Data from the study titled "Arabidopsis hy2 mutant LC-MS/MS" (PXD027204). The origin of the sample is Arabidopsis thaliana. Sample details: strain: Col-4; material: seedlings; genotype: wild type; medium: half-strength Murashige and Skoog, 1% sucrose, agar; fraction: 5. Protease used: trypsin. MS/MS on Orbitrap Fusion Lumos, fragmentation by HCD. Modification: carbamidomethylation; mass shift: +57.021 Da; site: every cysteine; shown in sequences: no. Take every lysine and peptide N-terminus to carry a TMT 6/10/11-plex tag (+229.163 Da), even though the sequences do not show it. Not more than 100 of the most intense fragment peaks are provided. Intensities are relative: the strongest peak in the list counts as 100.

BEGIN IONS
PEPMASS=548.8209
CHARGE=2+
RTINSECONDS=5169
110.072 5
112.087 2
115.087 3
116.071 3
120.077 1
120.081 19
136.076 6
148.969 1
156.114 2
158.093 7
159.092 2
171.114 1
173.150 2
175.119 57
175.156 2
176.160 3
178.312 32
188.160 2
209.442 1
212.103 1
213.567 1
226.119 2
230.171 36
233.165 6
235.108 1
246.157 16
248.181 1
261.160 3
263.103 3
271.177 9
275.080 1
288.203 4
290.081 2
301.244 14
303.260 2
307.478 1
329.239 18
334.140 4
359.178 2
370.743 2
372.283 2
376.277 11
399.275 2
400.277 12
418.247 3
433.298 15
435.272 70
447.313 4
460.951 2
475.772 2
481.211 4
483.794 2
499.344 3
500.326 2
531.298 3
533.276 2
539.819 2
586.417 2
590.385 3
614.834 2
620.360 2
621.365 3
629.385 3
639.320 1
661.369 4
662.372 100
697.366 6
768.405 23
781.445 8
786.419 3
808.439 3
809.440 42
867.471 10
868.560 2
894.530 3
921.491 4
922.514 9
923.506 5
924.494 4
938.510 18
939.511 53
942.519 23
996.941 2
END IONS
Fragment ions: 112.087 immonium R-NH3, 120.081 immonium F, 158.093 y1-NH3+, 175.119 y1+, 230.171 intact tag, 233.165 internal FI-CO, 235.108 internal FD-CO, 261.160 internal FI, 263.103 internal FD, 271.177 y2-NH3+, 288.203 y2+, 301.244 a1+, 329.239 b1+, 334.140 internal AFD, 372.283 a2+, 400.277 b2+, 418.247 y3-NH3+, 435.272 y3+, 481.211 internal AFDF, 533.276 y4-NH3+, 539.819 parent-H2O++, 662.372 b4+, 697.366 y5+, 768.405 y6+, 781.445 a5+, 809.440 b5+
Sequences that fit:
  VAFDFIR (95%)
Modified residues: only the fixed ones | Formula: C50[13C]4H82N11[15N]O12 | Calculated mass: 1095.6280 Da | Error: -0.7 ppm | Cleavages seen: 5 of 6 | Precursor neutral mass: 1095.627 Da | Order not shown by the fragments: F3-D4